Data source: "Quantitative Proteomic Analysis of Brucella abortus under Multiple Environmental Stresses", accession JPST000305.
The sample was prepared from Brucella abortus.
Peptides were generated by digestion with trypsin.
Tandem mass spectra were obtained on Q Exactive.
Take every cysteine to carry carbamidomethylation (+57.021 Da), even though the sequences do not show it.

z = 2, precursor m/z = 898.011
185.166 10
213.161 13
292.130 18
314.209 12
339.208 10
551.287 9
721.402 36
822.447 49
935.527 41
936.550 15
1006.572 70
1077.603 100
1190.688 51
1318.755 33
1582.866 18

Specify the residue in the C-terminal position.
Arginine [R].

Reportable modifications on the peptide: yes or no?
Negative.

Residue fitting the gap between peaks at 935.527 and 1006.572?
Taking the difference yields 71.045, in agreement with alanine (A), residue mass 71.037.

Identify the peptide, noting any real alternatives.
VITYQLAALTGLSAFAR
ID confidence: 99%
Next best: none

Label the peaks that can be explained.
y5 551.287, y7 721.402, y8 822.447, y9 935.527, y10 1006.572, y11 1077.603, y12 1190.688, y13 1318.755, y15 1582.866, b2 213.161, b3 314.209, a2 185.166, int. YQ 292.130

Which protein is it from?
Glucokinase (glk, P0CB37), residues 309 to 325.

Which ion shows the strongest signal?
The m/z 1077.603 peak is y11, meaning the last 11 residues (AALTGLSAFAR), charge 1+.

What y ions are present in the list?
y5, y7, y8, y9, y10, y11, y12, y13 and y15.